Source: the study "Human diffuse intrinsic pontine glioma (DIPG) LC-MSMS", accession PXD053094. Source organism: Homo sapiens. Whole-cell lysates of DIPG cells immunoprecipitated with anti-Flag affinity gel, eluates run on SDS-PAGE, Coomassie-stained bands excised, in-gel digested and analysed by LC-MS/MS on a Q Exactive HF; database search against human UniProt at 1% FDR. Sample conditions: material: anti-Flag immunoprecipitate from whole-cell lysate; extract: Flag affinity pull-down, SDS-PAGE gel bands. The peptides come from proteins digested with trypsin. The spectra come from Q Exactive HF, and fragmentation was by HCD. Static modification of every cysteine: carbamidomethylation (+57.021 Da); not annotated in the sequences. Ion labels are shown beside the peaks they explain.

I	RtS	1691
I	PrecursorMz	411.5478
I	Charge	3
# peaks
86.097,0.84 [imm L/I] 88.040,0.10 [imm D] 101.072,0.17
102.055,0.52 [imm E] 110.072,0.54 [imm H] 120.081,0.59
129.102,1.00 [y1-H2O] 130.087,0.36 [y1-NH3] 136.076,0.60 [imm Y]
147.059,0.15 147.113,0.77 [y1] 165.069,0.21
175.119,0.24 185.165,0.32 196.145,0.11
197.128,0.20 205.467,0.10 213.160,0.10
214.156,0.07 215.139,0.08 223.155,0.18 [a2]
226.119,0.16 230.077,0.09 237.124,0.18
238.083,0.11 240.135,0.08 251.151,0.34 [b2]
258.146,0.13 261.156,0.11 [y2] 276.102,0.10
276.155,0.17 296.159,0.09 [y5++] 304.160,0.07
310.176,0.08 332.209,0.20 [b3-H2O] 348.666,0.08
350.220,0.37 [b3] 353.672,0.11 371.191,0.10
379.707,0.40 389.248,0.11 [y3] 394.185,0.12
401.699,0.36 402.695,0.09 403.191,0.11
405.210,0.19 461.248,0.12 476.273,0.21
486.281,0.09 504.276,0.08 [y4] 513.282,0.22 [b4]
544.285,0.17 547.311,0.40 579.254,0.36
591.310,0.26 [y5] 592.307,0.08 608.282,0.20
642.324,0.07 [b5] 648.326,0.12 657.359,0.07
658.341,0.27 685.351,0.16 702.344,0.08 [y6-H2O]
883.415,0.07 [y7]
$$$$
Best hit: HLVYESDKNK
Estimated confidence: confident
Modified residues: none | Theoretical neutral mass: 1231.6197 Da | Share of listed intensity explained: 49% | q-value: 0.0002 | Organism: Homo sapiens | Measured neutral mass: 1231.622 Da | Residues whose order the peaks leave open: H1-L2